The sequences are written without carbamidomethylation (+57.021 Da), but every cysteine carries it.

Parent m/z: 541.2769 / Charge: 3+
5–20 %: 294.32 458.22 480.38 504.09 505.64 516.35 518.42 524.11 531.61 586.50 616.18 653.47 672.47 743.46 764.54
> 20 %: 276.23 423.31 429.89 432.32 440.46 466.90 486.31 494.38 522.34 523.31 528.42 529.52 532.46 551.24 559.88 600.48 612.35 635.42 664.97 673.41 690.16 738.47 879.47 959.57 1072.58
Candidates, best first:
#1 KSPADLMDELVEFK [0.99]
Mods: none; Molecular formula: C72H116N16O24S; Intensity explained: 58%; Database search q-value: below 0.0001
Peak identities: y2-H2O (276.23), y2 (294.32), y3 (423.31), b8(2+) (429.89), y7(2+) (440.46), b9(2+) (494.38), y8(2+) (505.64), y4 (522.34), y4 isotope (523.31), b10(2+) (551.24), b11(2+) (600.48), b6 (612.35), y5 (635.42), b12(2+) (664.97), b13(2+) or y13-H2O(2+) (738.47), b7 (743.46), y6 (764.54), y7 (879.47)

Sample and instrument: Material from Magallana gigas was analysed. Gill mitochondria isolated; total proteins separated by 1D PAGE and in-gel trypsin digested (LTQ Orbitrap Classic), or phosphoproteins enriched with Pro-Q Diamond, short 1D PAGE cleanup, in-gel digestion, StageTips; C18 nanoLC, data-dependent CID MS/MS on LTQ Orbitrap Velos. Sample details: material: gill mitochondria; extract: phosphoprotein-enriched mitochondrial proteins. The proteins had been digested by trypsin. The fragment scans are low resolution (about ±0.5 m/z).